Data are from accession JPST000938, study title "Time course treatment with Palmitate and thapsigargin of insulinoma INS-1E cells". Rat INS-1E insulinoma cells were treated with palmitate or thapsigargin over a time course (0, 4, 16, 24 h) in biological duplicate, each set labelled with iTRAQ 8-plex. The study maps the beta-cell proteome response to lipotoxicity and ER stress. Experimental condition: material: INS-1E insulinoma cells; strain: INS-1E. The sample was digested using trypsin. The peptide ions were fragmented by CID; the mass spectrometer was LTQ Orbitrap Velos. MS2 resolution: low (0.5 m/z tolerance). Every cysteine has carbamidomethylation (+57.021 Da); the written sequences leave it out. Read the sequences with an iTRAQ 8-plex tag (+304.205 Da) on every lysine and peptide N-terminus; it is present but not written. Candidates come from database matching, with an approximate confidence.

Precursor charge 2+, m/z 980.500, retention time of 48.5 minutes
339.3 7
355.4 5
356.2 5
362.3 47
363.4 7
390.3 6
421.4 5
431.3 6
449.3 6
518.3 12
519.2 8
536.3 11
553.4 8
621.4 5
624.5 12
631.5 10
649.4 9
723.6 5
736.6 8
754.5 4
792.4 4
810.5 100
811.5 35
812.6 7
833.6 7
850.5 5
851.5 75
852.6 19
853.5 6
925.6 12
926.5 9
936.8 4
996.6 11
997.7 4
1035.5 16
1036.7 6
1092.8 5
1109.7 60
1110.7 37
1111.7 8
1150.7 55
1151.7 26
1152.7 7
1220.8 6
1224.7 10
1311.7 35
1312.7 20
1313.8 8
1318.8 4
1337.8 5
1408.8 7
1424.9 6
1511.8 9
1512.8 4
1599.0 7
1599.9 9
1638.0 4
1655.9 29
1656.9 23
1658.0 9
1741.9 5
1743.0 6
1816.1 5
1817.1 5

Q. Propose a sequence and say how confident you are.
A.
1) GSSISDLADSVAYQSR	99%

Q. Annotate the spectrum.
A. 362.3 is b1; 363.4 is b1 iso1; 390.3 is y3; 421.4 is a2; 431.3 is b2-H2O; 449.3 is b2; 518.3 is b3-H2O; 536.3 is b3 or y4-NH3; 553.4 is y4; 621.4 is a4; 624.5 is y5; 631.5 is b4-H2O; 649.4 is b4; 723.6 is y6; 736.6 is b5; 792.4 is y7-H2O; 810.5 is y7; 811.5 is y7 iso1; 833.6 is b6-H2O; 851.5 is b6; 852.6 is b6 iso1; 925.6 is y8; 996.6 is y9; 997.7 is y9 iso1; 1109.7 is y10; 1110.7 is y10 iso1; 1150.7 is b9; 1151.7 is b9 iso1; 1224.7 is y11; 1311.7 is y12; 1312.7 is y12 iso1; 1318.8 is b11-H2O; 1424.9 is y13; 1511.8 is y14; 1512.8 is y14 iso1; 1599.0 is y15

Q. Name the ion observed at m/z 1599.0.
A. The peak at m/z 1599.0 is the ion y15, which here means the last 15 residues (SSISDLADSVAYQSR), charge 1+.

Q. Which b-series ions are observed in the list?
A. b1, b2, b4, b5, b6 and b9.